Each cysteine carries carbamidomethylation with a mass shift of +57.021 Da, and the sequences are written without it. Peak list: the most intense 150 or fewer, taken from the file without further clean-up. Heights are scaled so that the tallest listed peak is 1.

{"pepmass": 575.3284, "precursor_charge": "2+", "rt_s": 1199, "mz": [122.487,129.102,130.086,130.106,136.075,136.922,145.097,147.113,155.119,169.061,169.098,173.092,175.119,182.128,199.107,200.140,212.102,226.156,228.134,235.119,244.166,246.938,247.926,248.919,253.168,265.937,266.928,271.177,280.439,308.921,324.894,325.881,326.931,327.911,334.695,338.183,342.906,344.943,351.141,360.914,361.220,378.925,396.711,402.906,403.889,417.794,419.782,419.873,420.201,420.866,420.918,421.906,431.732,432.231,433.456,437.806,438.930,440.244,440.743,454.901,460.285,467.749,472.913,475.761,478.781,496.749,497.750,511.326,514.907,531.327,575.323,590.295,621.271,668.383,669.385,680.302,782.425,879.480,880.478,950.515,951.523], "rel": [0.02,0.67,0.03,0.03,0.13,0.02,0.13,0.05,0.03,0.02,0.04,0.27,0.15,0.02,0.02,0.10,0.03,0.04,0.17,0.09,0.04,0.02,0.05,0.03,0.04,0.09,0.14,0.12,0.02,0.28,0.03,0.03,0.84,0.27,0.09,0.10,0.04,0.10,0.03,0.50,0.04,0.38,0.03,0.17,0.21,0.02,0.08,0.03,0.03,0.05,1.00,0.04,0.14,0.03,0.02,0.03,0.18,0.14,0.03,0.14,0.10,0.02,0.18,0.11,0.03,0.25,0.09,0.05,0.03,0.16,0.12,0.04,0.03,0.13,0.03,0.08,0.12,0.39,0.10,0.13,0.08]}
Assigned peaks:
- y8, 879.480
- y5, 531.327
- y1, 175.119
- y8^2, 440.244
- y8-NH3^2, 431.732
- y6, 668.383
- y9, 950.515
- y7, 782.425
- b3, 271.177
- y9^2, 475.761
- b2, 200.140
- y4, 460.285
- y8 isotope, 880.478
- y6^2, 334.695
- y9 isotope, 951.523
- y3, 361.220
- b3-H2O, 253.168
- y8-NH3^2 isotope, 432.231
- y8^2 isotope, 440.743
- APNH internal, 420.201
- y6 isotope, 669.385
- b2-H2O, 182.128
Matches: {"AKAPNHAVVSR": "99%"}
Modified residues: none; Molecular formula: C49H84N18O14; Monoisotopic mass: 1148.6414 Da; Cleavages seen: 8 of 10; Cleavage: one end was not made by the enzyme; Order taken from the database: A1-K2, V9-S10

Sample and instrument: Proteins were proteolysed with trypsin. Run on Q Exactive, fragmented with HCD.